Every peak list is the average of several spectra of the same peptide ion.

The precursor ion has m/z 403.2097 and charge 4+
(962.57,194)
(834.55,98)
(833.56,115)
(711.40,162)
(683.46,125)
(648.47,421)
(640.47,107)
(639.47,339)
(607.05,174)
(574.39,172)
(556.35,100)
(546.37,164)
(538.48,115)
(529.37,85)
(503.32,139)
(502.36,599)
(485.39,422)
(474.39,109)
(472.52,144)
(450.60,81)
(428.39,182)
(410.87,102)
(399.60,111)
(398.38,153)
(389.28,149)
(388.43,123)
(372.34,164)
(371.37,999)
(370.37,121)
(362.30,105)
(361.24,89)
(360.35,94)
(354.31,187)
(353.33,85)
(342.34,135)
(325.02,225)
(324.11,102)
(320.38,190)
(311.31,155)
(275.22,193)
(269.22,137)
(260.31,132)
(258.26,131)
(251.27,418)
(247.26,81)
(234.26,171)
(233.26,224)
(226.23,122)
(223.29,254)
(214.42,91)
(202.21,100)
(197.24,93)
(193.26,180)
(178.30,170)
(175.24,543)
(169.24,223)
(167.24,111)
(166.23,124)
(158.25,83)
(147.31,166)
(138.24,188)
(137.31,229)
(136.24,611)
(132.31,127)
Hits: {"FLHHLEGHHMPVR": "confident, 99%"}
Modified residues: none; Matched intensity: 43%; Order not fixed by the main ion series: F1-H3, G7-H8, P11-V12
Fragment ions: 371.37 y3 | 502.36 y4 | 175.24 y1 | 485.39 y4-NH3 | 648.47 b5 | 639.47 y5 | 233.26 a2 | 962.57 y8 | 320.38 y5++ | 354.31 y3-NH3 | 607.05 y10++ | 372.34 y3 isotope | 398.38 b3 | 503.32 y4 isotope | 370.37 a3 | 833.56 y7 | 538.48 y9++ | 640.47 y5 isotope | 353.33 y3-H2O

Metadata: The sample was taken from Zea mays. Fragmentation type: HCD. MS2 resolution: low (0.5 m/z tolerance).